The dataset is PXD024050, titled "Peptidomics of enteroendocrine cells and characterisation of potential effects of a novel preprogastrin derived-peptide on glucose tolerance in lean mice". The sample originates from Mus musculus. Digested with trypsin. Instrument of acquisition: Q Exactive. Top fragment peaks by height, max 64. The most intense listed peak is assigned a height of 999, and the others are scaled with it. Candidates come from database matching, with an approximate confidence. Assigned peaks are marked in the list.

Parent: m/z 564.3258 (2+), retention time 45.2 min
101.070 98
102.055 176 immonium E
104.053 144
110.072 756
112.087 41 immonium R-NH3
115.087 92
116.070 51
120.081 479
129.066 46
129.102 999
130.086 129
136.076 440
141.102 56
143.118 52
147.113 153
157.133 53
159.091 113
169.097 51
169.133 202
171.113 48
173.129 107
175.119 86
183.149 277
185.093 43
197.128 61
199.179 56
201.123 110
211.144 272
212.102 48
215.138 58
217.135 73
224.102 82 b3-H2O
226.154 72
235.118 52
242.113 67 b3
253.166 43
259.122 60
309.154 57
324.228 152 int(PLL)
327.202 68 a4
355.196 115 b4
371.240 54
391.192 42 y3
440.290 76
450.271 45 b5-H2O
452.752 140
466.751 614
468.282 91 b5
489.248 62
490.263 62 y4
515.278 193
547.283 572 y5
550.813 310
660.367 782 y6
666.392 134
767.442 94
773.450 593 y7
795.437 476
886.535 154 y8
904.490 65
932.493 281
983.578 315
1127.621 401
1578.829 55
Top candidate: GSPLLIGVRSE
Confidence: firm, 99%
Could also be: nothing close
Elemental formula: C49H86N14O16
Precursor mass error: +2.1 ppm
Explained intensity: 26%
Protein: Glutamine--fructose-6-phosphate aminotransferase [isomerizing] 1 (Gfpt1, P47856)
Taxon: Mus musculus
Neutral mass: 1126.637 Da
Termini: one end was not made by the enzyme